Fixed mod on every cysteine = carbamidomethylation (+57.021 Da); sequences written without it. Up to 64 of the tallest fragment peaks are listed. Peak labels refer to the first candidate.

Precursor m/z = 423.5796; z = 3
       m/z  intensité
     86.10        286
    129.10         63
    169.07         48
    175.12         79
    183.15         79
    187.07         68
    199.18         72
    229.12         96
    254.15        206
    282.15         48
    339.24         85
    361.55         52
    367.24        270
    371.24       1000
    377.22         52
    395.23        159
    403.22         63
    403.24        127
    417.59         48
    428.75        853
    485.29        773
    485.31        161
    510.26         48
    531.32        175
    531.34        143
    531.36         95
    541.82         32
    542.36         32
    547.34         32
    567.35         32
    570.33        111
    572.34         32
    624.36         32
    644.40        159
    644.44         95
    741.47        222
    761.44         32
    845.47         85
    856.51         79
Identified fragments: 175.12 [y1 +R]; 531.32 [y4 +KVE]; 644.40 [y5 +L]; 741.47 [y6 +P]; 371.24 [y6^2+]; 428.75 [y7^2+ +D]; 485.29 [y8^2+ +I]; 541.82 [y9^2+ +I]; 361.55 [y9^3+]; 570.33 [y10^2+ +G]; 187.07 [b2 +EG]; 282.15 [b3-H2O]; 395.23 [b4-H2O]; 510.26 [b5-H2O]; 567.35 [internal PLKVE]; 86.10 [Imm-L/I]
Call: EGIIDPLKVER
ID confidence: firm
Modifications: none | Chemical formula: C56H97N15O18 | Monoisotopic mass: 1267.7136 Da | Mass error: +2.7 ppm | Backbone bonds with an ion: 8 of 10 | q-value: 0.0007 | Species: Helicobacter pylori | Observed mass: 1267.717 Da

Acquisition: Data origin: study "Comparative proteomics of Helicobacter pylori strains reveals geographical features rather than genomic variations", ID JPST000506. The sample: organism: Helicobacter pylori. Peptides were produced with trypsin as the protease.